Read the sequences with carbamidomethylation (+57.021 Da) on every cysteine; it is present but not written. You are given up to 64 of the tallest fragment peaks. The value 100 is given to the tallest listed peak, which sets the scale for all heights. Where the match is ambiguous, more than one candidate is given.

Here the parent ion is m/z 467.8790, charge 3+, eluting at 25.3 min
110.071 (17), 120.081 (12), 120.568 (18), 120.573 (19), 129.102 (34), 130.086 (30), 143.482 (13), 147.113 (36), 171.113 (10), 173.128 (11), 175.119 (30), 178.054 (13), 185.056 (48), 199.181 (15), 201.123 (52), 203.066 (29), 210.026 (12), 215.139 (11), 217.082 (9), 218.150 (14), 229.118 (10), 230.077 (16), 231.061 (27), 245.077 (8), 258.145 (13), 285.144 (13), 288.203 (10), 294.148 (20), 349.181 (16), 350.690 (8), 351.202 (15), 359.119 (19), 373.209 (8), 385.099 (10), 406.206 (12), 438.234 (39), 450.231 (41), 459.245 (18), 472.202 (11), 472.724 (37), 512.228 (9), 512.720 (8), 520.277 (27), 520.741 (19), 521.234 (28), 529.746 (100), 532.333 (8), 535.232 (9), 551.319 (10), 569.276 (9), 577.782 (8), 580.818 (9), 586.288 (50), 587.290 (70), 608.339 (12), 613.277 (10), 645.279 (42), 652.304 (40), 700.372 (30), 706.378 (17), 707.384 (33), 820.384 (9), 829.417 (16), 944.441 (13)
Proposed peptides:
1. DDINDEIHTSSR (0.99)
Calculated monoisotopic mass: 1400.6168 Da
Mass error: -1.2 ppm
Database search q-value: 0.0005
Species: Caenorhabditis elegans
Neutral mass: 1400.615 Da
What each peak is:
110.071 17 Imm-H
120.081 12 none
120.568 18 none
120.573 19 none
129.102 34 none
130.086 30 none
143.482 13 none
147.113 36 none
171.113 10 none
173.128 11 none
175.119 30 y(1)
178.054 13 none
185.056 48 none
199.181 15 none
201.123 52 internal DI-CO
203.066 29 a(2)
210.026 12 none
215.139 11 none
217.082 9 internal DE-CO
218.150 14 none
229.118 10 internal DI
230.077 16 internal ND
231.061 27 b(2)
245.077 8 internal DE
258.145 13 none
285.144 13 y(5)-H2O^2
288.203 10 none
294.148 20 y(5)^2
349.181 16 y(3)
350.690 8 y(6)^2
351.202 15 none
359.119 19 internal NDE
373.209 8 none
385.099 10 none
406.206 12 y(7)-H2O^2
438.234 39 none
450.231 41 y(4)
459.245 18 none
472.202 11 internal INDE
472.724 37 y(8)^2
512.228 9 none
512.720 8 none
520.277 27 none
520.741 19 y(9)-H2O^2
521.234 28 y(9)-NH3^2
529.746 100 y(9)^2
532.333 8 none
535.232 9 none
551.319 10 none
569.276 9 y(5)-H2O
577.782 8 none
580.818 9 none
586.288 50 y(10)^2
587.290 70 y(5)
608.339 12 none
613.277 10 none
645.279 42 none
652.304 40 none
700.372 30 y(6)
706.378 17 none
707.384 33 none
820.384 9 none
829.417 16 y(7)
944.441 13 y(8)

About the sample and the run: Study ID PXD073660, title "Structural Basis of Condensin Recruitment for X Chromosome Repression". The sample derives from Caenorhabditis elegans. Sample details: treatment: BS3 cross-linking; dose: 0.5 mM BS3; extract: in-gel trypsin digest of cross-linked bands. For digestion, trypsin was used. The peptides were measured on Orbitrap Ascend.